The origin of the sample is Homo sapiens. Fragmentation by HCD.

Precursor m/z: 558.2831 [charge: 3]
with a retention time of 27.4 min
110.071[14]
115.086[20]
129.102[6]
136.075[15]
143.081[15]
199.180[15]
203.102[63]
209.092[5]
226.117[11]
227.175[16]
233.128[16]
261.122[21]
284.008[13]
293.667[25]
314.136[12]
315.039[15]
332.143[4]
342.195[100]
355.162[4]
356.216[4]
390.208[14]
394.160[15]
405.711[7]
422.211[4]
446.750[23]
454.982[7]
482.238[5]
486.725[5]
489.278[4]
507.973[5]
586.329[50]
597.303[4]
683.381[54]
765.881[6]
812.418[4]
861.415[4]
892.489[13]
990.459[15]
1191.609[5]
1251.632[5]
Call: AATTHPGPQQ(+0.98)PPVGASR (confidence 90%)
Elemental formula: C71H113N23O24 | Calculated monoisotopic mass: 1671.8329 Da | Backbone bonds with an ion: 7 of 16 | Organism: Homo sapiens | Residues the ladder does not order: T3-H5, P6-Q9, G14-R17
Peak labels:
H immonium: 110.071
a2: 115.086
b2: 143.081
int. TT: 203.102
b3-H2O: 226.117
y6 2+: 293.667
y7 2+: 342.195
int. PQQ(+0.98): 355.162
y4: 390.208
b9-H2O 2+: 422.211
b5: 482.238
b10-H2O 2+: 486.725
y5: 489.278
y6: 586.329
y7: 683.381
y15 2+: 765.881
y8: 812.418
b9: 861.415
b10: 990.459
y12: 1191.609